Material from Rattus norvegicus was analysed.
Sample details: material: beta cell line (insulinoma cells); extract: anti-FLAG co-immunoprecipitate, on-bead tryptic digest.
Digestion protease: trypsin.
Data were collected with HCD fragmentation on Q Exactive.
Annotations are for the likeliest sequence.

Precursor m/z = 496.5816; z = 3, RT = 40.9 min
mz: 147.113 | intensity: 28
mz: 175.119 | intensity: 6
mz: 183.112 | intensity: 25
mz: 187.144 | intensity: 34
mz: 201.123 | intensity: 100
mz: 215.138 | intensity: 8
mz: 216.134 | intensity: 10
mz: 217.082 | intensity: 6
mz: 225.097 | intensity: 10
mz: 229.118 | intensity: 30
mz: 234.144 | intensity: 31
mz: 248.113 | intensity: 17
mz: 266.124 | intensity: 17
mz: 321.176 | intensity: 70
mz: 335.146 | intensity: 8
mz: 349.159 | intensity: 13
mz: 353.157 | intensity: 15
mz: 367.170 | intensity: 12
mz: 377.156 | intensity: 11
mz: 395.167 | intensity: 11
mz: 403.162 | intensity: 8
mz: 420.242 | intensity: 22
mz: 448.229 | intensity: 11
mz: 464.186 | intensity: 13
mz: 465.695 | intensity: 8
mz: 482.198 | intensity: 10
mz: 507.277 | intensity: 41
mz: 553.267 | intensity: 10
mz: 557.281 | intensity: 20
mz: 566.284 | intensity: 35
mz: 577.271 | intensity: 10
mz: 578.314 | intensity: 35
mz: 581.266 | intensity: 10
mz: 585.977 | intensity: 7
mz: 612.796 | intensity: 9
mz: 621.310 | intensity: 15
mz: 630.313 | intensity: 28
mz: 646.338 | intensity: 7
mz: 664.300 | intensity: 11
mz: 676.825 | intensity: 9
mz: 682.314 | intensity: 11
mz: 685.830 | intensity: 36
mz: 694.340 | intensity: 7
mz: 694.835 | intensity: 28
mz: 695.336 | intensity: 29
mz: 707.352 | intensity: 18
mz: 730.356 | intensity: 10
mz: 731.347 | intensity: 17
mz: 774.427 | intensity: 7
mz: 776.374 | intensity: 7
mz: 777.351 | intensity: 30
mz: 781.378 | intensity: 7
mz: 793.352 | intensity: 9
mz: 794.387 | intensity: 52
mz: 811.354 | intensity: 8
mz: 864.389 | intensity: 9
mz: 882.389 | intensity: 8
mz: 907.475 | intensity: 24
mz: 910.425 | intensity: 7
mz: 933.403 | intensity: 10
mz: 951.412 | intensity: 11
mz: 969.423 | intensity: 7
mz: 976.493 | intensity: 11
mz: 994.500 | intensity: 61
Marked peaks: 147.113 y1, 234.144 y2, 321.176 y3, 420.242 y4, 507.277 y5, 578.314 y6, 707.352 y7, 794.387 y8, 907.475 y9, 994.500 y10, 566.284 y11²⁺, 630.313 y13²⁺, 694.835 y14²⁺, 229.118 b2, 581.266 b6, 781.378 b8, 910.425 b9, 216.134 y2-H2O, 776.374 y8-H2O, 976.493 y10-H2O, 557.281 y11-H2O²⁺, 621.310 y13-H2O²⁺, 685.830 y14-H2O²⁺, 201.123 a2, 553.267 a6, 217.082 internal SE, 225.097 internal HS, 266.124 internal GAH, 353.157 internal GAHS, 395.167 internal EGAH, 695.336 y14²⁺ isotope
Match: VEGAHSLSEASVSSK - very strong, 99%
PTMs: none; Molecular formula: C61H102N18O25; Mass error: -2.3 ppm; Share of listed intensity explained: 68%; Bond coverage: 13 of 14; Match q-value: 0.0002; Protein match: ubiquitinyl hydrolase 1 (Otud4, A0ABK0LA32); Residues: 911-925